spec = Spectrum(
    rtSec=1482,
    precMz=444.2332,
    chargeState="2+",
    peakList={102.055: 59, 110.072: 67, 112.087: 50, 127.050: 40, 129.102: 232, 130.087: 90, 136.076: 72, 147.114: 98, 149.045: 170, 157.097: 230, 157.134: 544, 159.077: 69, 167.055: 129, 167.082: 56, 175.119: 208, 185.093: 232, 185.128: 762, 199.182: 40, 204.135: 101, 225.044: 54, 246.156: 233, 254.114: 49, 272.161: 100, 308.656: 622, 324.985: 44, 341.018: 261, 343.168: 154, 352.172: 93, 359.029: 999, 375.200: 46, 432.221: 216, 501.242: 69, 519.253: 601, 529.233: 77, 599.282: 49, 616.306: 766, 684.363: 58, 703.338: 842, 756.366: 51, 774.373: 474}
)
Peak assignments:
y1 +R	175.12
y2 +A	246.16
y3 +E	375.20
y4 +G	432.22
y5 +S	519.25
y6 +P	616.31
y6++	308.66
y7 +S	703.34
y7++	352.17
y8 +A	774.37
b2 +IA	185.13
b3 +S	272.16
y5-H2O	501.24
y6-NH3	599.28
y7-H2O++	343.17
y8-H2O	756.37
a2	157.13
int(SP-CO)	157.10
int(AS)	159.08
int(SP-H2O)	167.08
int(SP)	185.09
imm. E	102.06
imm. R-NH3	112.09
Peptide candidates:
* IASPSGEAR, 99%
Mods: none | Theoretical neutral mass: 886.4508 Da | Error: +1.1 ppm | Explained intensity: 72% | Bond coverage: 8 of 8 | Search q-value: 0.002 | Precursor neutral mass: 886.452 Da

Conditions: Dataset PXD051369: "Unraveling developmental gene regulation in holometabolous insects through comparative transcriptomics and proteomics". Species sampled: Bombyx mori. Recorded for this sample: material: whole animal; time: egg, freshly laid (white); stage: egg. Proteins were cut into peptides with trypsin. Run on Orbitrap Exploris 480, fragmented with HCD.